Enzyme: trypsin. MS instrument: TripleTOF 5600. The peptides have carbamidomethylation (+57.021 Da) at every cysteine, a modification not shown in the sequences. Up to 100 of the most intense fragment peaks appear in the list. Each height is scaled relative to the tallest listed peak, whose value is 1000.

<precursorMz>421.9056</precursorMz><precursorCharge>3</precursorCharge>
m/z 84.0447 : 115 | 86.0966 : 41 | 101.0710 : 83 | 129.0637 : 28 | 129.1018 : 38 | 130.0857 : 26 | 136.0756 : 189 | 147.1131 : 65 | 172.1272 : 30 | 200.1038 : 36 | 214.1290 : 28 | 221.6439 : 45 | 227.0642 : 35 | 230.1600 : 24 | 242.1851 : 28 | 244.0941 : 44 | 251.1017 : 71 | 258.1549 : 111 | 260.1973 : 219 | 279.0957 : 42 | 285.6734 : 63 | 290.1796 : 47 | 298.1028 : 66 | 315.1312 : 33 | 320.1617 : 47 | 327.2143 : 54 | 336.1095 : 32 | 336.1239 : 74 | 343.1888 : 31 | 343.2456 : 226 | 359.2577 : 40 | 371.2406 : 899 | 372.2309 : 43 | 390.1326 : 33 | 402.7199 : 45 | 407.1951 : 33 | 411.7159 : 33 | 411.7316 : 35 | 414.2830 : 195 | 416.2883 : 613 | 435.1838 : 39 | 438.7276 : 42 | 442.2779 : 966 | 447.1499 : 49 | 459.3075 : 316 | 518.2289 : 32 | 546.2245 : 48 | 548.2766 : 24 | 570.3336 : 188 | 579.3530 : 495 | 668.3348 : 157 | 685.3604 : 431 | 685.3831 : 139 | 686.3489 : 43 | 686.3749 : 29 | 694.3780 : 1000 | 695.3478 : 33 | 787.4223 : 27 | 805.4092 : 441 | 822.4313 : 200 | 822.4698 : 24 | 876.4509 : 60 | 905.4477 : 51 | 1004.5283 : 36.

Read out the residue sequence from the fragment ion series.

The precursor's neutral mass is 1262.695 Da, given m/z 421.9056 and charge 3+.

The y series goes from the C-terminus, and its starting value is water plus a proton (19.018):
y1 147.1131: +128.0953 = K
y2 260.1973: +113.0842 = L/I
y 416.2883: +156.0910 = a gap that could be R, or G + V
y 579.3530: +163.0647 = Y
y 694.3780: +115.0250 = D
y 822.4313: +128.0533 = Q
MH+ minus the last y ion: 441.27 = a gap, left open

b series, N-terminal end first, starting from the mass of a proton (1.007):
b2 258.1549: +257.1476 = a gap that could be E + K, or R + T
b3 371.2406: +113.0857 = L/I
b4 442.2779: +71.0373 = A
b5 570.3336: +128.0557 = Q
b6 685.3604: +115.0268 = D
b8 905.4477: +220.0873 = a gap that could be G + Y
b9 1004.5283: +99.0806 = V
From: last b ion; to: whole peptide (MH+ - H2O); difference: 241.16 = a gap that could be K + L/I

Between the cleavages of b 905.4477 and y 416.2883, by the precursor mass: 57.03 = G

Together the steps give (257.1476 Da)LAQDYGVLK, with each open stretch written as its mass. Each L may be isoleucine.

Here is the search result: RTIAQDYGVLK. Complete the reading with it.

The gap of 257.1476 is RT, calculated 257.149.
Peptide mass: 1262.698 Da (calculated).

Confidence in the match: 99%
Ion assignments: imm. Q-NH3 (84.04), imm. L/I (86.10), imm. Q (101.07), y1-H2O (129.10), y1-NH3 (130.09), imm. Y (136.08), y1 (147.11), AQ internal (200.10), b4^2 (221.64), a2 (230.16), y2-H2O (242.19), QD internal (244.09), DY-CO internal (251.10), b2 (258.15), y2 (260.20), DY internal (279.10), b5^2 (285.67), y5^2 (290.18), AQD internal (315.13), YGV internal (320.16), b6^2 (343.19), a3 (343.25), b3 (371.24), y7-H2O^2 (402.72), y7^2 (411.72), a4 (414.28), y4 (416.29), y8-NH3^2 (438.73), b4 (442.28), b5 (570.33), y5 (579.35), b6-NH3 (668.33), b6 (685.36), y6 (694.38), y7-NH3 (805.41), y7 (822.43), y8-NH3 (876.45), b8 (905.45), b9 (1004.53)